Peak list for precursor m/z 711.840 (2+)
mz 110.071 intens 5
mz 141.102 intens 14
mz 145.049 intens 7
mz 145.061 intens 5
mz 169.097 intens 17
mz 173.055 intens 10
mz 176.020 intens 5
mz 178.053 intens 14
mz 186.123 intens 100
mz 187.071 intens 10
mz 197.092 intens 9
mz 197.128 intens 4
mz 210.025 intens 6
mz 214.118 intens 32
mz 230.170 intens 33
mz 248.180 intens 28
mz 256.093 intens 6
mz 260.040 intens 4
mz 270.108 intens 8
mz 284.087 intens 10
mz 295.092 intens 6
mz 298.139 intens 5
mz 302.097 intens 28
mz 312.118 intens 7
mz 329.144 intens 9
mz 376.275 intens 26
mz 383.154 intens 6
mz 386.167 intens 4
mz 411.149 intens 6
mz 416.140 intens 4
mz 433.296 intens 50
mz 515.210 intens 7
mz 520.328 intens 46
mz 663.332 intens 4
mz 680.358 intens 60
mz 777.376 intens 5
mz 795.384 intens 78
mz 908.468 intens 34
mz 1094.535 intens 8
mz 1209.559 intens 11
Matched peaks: int SG at 145.06; int DG at 173.06; a2 at 186.12; int GE at 187.07; b2-NH3 at 197.09; b2 at 214.12; intact tag at 230.17; int DGE-H2O at 284.09; int DGE at 302.10; b3-NH3 at 312.12; b3 at 329.14; y1 at 376.28; b4 at 386.17; y2 at 433.30; b5 at 515.21; y3 at 520.33; y4-NH3 at 663.33; y4 at 680.36; y5-H2O at 777.38; y5 at 795.38; y6 at 908.47; y8 at 1094.54; y9 at 1209.56
Suggested sequence: NVDGEIDC(cam)SGK(tmt)
Assignment confidence: 99%
Modifications: carbamidomethylation on C8 and a TMT 6/10/11-plex tag on K11
Chemical formula: C54[13C]4H96N15[15N]O23S
Theoretical neutral mass: 1421.6659 Da
Share of listed intensity explained: 80%
Cleavages seen: 9 of 10
Neutral mass: 1421.665 Da
Order not fixed by the main ion series: N1-V2

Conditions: Peptides were produced with trypsin as the protease.